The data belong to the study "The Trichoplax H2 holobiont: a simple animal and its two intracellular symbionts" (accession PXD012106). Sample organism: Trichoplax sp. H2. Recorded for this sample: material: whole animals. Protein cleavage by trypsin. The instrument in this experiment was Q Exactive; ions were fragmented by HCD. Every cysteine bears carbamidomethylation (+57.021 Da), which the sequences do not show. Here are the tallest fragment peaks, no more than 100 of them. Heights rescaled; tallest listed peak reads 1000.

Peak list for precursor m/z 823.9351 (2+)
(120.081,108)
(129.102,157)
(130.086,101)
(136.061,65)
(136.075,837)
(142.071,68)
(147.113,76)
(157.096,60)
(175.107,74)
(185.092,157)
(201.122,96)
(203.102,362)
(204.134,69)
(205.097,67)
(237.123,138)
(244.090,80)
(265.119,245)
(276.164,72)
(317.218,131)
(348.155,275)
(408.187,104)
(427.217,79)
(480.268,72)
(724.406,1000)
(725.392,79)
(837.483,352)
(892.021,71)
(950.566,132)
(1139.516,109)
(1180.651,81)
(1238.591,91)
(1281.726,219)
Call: TTYTTEIIPFYLGK [0.99]
Modifications: none
Molecular formula: C79H119N15O23
Calculated mass: 1645.8603 Da
Source protein: glutathione transferase (TRIADDRAFT_38221, B3S7I0)
Protein positions: 89-102
Measured neutral mass: 1645.856 Da
Peak identities:
120.08	immonium F
129.10	y1-H2O
130.09	y1-NH3
136.08	immonium Y
147.11	y1
175.11	a2
185.09	b2-H2O
203.10	b2
204.13	y2
237.12	internal TY-CO
265.12	internal TY
317.22	y3
348.16	b3-H2O
724.41	y6
837.48	y7
950.57	y8
1180.65	y10
1281.73	y11